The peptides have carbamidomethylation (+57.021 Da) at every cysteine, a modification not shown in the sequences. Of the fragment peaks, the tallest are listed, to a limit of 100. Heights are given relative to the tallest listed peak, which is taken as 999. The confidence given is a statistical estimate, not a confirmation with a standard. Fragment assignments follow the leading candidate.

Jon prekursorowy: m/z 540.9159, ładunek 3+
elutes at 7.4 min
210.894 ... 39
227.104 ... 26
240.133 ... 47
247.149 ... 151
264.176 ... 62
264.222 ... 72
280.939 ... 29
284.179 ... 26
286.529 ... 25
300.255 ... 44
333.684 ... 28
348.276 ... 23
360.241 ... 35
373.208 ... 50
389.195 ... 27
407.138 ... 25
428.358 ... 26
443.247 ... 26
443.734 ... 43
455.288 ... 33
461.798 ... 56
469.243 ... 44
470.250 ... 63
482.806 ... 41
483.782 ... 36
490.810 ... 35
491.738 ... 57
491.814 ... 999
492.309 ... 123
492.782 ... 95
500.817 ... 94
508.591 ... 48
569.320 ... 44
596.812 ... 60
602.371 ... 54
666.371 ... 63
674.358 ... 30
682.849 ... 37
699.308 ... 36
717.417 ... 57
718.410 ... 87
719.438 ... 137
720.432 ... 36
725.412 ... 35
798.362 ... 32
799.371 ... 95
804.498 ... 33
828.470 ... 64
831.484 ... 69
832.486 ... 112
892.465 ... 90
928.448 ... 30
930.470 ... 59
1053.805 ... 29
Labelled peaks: 470.250 [y4] | 569.320 [y5 +V] | 666.371 [y6 +P] | 333.684 [y6 2+] | 892.465 [y8 +PE] | 602.371 [y6-CH4SO] | 828.470 [y8-CH4SO]
Candidates:
- ADS[+79.9663]DGAK[+4.0251]PEPVAM[+15.9949]AR[+6.0201] (0.55)

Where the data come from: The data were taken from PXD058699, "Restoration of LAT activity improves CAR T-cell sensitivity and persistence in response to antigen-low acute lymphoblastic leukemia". Sample organism: Homo sapiens. Recorded for this sample: strain: Jurkat (CD22BBz CAR clone) co-incubated with NALM6; material: cells; time: 15 min co-incubation; extract: phosphopeptides (TiO2 and Fe-NTA enrichment); fraction: high pH fraction 5. The protease used was trypsin. The mass spectrometer used was Q Exactive HF-X, with HCD as the fragmentation method.